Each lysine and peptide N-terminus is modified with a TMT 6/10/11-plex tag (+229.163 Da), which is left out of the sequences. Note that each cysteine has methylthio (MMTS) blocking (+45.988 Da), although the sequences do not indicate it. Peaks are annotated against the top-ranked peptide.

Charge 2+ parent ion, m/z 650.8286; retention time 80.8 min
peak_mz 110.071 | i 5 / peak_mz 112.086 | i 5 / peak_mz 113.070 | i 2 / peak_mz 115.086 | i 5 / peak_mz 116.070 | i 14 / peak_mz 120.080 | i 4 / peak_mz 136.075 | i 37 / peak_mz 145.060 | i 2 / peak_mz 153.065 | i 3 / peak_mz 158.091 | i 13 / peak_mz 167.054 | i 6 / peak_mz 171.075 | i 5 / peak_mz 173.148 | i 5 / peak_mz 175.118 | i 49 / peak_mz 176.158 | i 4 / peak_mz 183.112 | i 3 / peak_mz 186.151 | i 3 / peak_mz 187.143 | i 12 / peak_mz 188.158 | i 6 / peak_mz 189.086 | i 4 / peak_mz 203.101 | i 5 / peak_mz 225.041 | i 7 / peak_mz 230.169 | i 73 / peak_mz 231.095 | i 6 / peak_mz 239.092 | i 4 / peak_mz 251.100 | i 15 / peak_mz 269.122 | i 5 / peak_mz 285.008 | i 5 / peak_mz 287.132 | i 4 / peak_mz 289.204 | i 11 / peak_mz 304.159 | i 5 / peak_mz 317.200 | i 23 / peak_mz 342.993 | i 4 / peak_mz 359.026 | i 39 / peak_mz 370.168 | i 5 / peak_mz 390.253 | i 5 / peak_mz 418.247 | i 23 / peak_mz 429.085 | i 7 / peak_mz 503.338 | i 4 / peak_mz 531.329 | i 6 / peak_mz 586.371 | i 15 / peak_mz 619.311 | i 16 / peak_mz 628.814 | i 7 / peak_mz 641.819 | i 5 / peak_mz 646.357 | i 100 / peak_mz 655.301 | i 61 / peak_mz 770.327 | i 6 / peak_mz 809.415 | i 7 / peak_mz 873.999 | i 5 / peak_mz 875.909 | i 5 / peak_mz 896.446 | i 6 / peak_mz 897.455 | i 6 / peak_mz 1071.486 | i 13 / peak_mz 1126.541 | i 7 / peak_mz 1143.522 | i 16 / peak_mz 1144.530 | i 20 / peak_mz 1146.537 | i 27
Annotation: 175.118 = y1, 304.159 = y2, 655.301 = y5, 770.327 = y6, 317.200 = b1, 418.247 = b2, 531.329 = b3, 646.357 = b4, 809.415 = b5, 896.446 = b6, 1126.541 = b8, 158.091 = y1-NH3, 287.132 = y2-NH3, 289.204 = a1, 390.253 = a2, 503.338 = a3, 641.819 = prec-H2O++, 171.075 = internal-ST-H2O, 189.086 = internal-ST, 203.101 = internal-TE-CO, 231.095 = internal-TE, 251.100 = internal-YS, 112.086 = R-NH3 immonium, 136.075 = Y immonium, 230.169 = tag ion, 897.455 = b6 iso1
Hits:
1) STLDYSTER | high
Modified residues: only the fixed ones; Theoretical neutral mass: 1299.6510 Da; Error: -6.4 ppm; Bond coverage: 8 of 8; Precursor neutral mass: 1299.643 Da; Order not fixed by the main ion series: none

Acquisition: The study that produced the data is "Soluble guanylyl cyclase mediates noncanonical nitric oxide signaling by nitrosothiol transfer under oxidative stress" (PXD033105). Organisms in this study: Mus musculus and Rattus norvegicus. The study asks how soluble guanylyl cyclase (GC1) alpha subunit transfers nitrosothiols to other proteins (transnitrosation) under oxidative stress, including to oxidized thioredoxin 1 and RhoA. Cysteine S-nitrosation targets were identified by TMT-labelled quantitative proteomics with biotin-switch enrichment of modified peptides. Peptides were produced with trypsin as the protease. What were the spectra measured on? Q Exactive HF.